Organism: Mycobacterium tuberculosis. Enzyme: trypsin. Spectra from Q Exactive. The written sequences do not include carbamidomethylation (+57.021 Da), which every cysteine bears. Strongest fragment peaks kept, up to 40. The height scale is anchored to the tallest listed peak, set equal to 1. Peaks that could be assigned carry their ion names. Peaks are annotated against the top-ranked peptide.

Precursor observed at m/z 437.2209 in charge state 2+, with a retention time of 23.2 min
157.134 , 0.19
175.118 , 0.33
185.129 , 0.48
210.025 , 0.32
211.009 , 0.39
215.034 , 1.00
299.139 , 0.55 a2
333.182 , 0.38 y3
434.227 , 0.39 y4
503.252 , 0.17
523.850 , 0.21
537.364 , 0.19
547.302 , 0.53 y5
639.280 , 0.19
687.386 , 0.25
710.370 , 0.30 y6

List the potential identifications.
{"YYLTGEK": "98%"}